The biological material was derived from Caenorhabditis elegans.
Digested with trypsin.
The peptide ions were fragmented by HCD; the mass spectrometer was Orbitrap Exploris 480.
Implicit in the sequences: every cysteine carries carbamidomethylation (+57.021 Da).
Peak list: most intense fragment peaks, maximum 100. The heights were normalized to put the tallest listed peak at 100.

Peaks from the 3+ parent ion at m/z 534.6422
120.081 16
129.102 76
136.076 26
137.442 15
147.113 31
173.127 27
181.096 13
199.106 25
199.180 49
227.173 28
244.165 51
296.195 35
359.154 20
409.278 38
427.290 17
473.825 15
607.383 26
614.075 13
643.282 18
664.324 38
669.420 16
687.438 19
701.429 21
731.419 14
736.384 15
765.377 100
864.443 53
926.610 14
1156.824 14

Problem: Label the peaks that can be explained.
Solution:
147.113 y1+ +K
244.165 y2+ +P
664.324 y5+ +EQY
765.377 y6+ +T
864.443 y7+ +V
227.173 b2+ +IL
427.290 b4+ +SI
129.102 y1-H2O+
296.195 b3-H2O+
409.278 b4-H2O+
607.383 b6-H2O+
199.180 a2+
181.096 int(PT-H2O)
199.106 int(PT)
359.154 int(TEQ)
136.076 imm Y

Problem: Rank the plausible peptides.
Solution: ILSIPTIVTEQYPK - 99%

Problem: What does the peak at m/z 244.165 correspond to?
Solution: m/z 244.165: y2+, the last 2 residues (PK), charge 1+.

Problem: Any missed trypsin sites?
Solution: No missed cleavages.

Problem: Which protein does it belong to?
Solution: Isochorismatase domain-containing protein 1 (marb-1, Q20062), residues 49 to 62.